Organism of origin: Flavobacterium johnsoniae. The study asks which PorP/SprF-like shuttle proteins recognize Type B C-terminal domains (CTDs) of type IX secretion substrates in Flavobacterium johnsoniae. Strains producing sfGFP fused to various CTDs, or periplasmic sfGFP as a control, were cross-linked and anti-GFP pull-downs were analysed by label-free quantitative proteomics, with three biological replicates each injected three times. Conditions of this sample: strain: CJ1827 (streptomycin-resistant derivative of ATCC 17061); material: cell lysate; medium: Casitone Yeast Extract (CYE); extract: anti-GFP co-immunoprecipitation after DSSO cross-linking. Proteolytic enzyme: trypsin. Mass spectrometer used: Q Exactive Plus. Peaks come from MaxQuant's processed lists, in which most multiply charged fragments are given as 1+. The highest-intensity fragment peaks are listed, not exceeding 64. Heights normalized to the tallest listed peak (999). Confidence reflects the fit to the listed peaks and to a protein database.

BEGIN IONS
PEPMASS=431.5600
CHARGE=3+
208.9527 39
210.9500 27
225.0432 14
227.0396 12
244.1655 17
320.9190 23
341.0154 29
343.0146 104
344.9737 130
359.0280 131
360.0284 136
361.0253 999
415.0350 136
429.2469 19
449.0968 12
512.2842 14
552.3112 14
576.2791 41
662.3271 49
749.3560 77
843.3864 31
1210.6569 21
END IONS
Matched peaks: 244.17 y2 | 429.25 y4 | 512.28 y5-CH4SO | 552.31 b5-H2O | 576.28 y5
Candidate peptides: {"EKIQAFM[Oxidation]ANPK": "85%"}
Modified residues: oxidation on M7
Formula: C57H93N15O17S
Intensity explained: 5%
Protein match: Dipeptidyl-peptidase (SAMN05444388_103407, A0A1M5LBB3)
Residues: 497-507